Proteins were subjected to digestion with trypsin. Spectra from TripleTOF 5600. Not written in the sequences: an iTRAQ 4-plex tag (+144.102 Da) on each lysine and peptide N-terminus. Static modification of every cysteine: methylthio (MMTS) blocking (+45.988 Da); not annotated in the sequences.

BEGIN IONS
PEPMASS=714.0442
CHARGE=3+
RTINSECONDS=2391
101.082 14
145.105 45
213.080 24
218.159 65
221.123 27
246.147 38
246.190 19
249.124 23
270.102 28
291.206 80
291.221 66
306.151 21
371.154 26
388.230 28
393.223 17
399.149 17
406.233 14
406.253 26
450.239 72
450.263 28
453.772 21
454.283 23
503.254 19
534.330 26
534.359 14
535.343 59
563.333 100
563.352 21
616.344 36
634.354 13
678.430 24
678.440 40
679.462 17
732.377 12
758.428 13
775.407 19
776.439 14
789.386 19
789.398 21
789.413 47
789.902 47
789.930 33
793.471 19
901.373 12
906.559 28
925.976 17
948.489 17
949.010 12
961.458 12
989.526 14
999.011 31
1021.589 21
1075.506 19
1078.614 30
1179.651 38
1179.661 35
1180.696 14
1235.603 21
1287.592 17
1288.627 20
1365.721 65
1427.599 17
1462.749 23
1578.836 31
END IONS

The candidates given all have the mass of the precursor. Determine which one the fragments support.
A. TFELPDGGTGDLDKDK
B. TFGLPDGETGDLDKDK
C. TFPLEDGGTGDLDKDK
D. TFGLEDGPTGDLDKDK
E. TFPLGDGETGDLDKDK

Select B (TFGLPDGETGDLDKDK). Totals of matched b and y ions: 9 for A, 14 for B, 9 for C, 12 for D and 11 for E.

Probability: 99%
Peaks accounted for:
ion	m/z
a1	218.159
y2-H2O	388.230
b2	393.223
int(PDGE)	399.149
b3	450.239
y5^2	453.772
b4	563.333
int(DLDK)	616.344
y3	678.440
b6	775.407
y4-NH3	776.439
y12^2	789.398
y4	793.471
y5	906.559
b8	961.458
y6	1021.589
y7	1078.614
y8	1179.651
y10	1365.721
y11-H2O	1462.749